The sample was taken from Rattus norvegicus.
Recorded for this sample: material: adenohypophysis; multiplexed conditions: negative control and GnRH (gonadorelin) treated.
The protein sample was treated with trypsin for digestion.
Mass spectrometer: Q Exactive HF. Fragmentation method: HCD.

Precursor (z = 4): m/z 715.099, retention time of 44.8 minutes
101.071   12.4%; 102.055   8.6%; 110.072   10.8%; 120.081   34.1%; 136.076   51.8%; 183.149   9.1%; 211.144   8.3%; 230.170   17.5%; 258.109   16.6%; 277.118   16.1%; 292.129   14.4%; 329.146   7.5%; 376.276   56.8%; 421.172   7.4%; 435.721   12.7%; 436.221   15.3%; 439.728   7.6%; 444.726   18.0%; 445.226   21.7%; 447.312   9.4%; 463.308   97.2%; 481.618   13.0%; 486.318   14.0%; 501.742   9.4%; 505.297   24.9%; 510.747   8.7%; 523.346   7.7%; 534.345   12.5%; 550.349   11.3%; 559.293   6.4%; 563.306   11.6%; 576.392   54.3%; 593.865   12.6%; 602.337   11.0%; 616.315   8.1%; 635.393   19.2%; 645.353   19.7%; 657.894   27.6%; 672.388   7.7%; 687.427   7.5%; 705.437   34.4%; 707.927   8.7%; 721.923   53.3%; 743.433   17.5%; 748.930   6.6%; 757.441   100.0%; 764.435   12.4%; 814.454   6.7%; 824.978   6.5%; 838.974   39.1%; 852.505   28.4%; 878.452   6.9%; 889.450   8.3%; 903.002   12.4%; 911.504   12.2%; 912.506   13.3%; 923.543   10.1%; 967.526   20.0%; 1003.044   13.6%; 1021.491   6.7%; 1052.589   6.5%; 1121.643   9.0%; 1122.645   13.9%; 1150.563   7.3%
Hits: {"[+229.1629]-TNNIAYEDVVGGEDWSPM[+15.9949]EEK[+229.1629]": "90%"}
Modifications: a TMT 6/10/11-plex tag on the N-terminus, oxidation on M18 and a TMT 6/10/11-plex tag on K21
Chemical formula: C118[13C]8H191N27[15N]2O44S
Monoisotopic mass: 2856.3530 Da
Precursor neutral mass: 2856.367 Da
Fragment matches:
m/z 376.276: y1
m/z 878.452: y5
m/z 439.728: y5 2+
m/z 559.293: b3
m/z 672.388: b4
m/z 743.433: b5
m/z 1150.563: b8
m/z 814.454: y5-CH4SO
m/z 889.450: b6-NH3
m/z 102.055: E immonium
m/z 136.076: Y immonium
m/z 230.170: intact tag